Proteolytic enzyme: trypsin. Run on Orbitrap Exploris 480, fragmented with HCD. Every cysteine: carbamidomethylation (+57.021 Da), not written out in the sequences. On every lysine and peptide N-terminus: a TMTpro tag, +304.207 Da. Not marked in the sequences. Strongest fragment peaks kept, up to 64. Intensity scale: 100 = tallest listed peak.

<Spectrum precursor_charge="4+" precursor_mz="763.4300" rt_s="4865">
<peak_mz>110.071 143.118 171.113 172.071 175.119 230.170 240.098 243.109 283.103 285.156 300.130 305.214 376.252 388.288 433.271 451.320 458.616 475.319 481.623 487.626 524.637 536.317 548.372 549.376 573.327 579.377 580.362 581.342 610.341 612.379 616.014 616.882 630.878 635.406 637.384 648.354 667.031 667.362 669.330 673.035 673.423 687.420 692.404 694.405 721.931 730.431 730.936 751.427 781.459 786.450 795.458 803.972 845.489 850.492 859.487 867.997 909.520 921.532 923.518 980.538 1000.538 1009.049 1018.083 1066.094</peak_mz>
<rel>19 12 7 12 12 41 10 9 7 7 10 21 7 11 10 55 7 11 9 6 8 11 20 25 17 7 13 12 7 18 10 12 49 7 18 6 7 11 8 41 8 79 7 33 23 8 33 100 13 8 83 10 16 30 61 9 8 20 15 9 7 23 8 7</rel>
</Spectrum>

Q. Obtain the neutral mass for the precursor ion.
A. Using (m/z − 1.00728) × 4, the mass is 3049.691 Da.

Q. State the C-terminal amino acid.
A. Lysine, i.e. K.

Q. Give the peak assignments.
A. 451.320 -> y1 +K | 580.362 -> y2 +E | 637.384 -> y3 +G | 694.405 -> y4 +G | 751.427 -> y5 +G | 850.492 -> y6 +V | 921.532 -> y7 +A | 475.319 -> b2 +GL | 612.379 -> b3 +H | 433.271 -> b5^2 +PR | 581.342 -> b8^2 +PQA | 630.878 -> b9^2 +V | 687.420 -> b10^2 +L | 458.616 -> b10^3 | 730.936 -> b11^2 +S | 487.626 -> b11^3 | 795.458 -> b12^2 +E | 859.487 -> b13^2 +Q | 573.327 -> b13^3 | 923.518 -> b14^2 +Q | 616.014 -> b14^3 | 980.538 -> b15^2 +N | 1009.049 -> b16^2 +G | 673.035 -> b16^3 | 721.931 -> b11-H2O^2 | 1000.538 -> b16-NH3^2 | 143.118 -> AV-CO internal | 171.113 -> AV internal | 172.071 -> NG internal | 243.109 -> QN internal | 285.156 -> NGL internal | 300.130 -> QNG internal | 110.071 -> immonium H | 305.214 -> whole tag

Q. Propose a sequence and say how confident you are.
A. {"GLHPRPQAVLSEQQNGLAVGGGEK": "high"}

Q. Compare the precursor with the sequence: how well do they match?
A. That is an error of -0.3 ppm, since the calculated m/z is 763.4302.

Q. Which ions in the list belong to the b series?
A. b2, b3, b5, b8, b9, b10, b11, b12, b13, b14, b15 and b16.

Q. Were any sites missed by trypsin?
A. No missed sites.

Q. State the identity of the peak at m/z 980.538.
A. What appears at m/z 980.538 is b15^2, namely the first 15 residues (GLHPRPQAVLSEQQN), charge 2+.